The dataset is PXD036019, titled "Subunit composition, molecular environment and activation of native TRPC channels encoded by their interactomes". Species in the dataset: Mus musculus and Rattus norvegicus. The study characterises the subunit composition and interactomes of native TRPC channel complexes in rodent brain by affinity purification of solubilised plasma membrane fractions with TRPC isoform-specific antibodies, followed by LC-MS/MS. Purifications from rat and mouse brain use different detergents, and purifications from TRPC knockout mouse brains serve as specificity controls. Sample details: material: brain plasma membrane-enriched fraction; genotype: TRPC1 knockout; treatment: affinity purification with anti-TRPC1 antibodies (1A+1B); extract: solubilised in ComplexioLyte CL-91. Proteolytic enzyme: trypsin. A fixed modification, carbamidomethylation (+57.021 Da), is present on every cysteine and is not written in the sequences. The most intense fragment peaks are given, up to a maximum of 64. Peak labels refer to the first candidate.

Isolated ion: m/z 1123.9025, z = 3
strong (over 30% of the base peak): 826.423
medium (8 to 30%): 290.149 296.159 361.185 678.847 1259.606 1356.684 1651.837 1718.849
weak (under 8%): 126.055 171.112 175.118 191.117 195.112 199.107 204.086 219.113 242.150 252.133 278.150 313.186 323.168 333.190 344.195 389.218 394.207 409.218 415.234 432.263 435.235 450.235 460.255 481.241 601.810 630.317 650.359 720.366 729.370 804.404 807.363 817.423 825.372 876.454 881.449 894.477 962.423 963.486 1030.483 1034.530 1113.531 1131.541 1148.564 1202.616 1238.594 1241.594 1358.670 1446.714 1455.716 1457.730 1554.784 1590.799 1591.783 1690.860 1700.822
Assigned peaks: y(1) at 175.118, y(3) at 409.218, y(5) at 650.359, y(7) at 876.454, y(8) at 963.486, y(9) at 1034.530, y(11) at 1202.616, y(11)++ at 601.810, y(12)++ at 630.317, y(13) at 1356.684, y(13)++ at 678.847, y(14) at 1457.730, y(14)++ at 729.370, y(15) at 1554.784, y(16) at 1651.837, y(16)++ at 826.423, y(24)++ at 1238.594, y(28)++ at 1455.716, b(2) at 219.113, b(3) at 290.149, b(4) at 361.185, b(5) at 460.255, b(9) at 894.477, b(16) at 1590.799, b(17) at 1718.849, y(14)-H2O++ at 720.366, y(16)-H2O++ at 817.423, y(17)-H2O++ at 881.449, y(28)-H2O++ at 1446.714, b(17)-H2O at 1700.822, a(2) at 191.117, a(4) at 333.190, a(5) at 432.263, a(17) at 1690.860, internal AV at 171.112, internal PP at 195.112, internal PT at 199.107, internal QL at 242.150, internal PGP at 252.133, internal PPT-H2O at 278.150, internal PPT at 296.159, internal QPP at 323.168, internal FAAV at 389.218, internal PGPAA at 394.207, internal PTVH at 435.235, internal PPTPG at 450.235, internal PGPAAS at 481.241, b(16) 13C at 1591.783
Best hit: AFAAVPTVHPPENSATQPPTPGPAASPEQLSFR
Match confidence: 99%
Modified residues: none; Intensity explained: 87%; Observed mass: 3368.686 Da; Stretches of unproven order: A1-F2, P6-H9, P10-T16, P23-A24, P27-E28, Q29-L30, S31-F32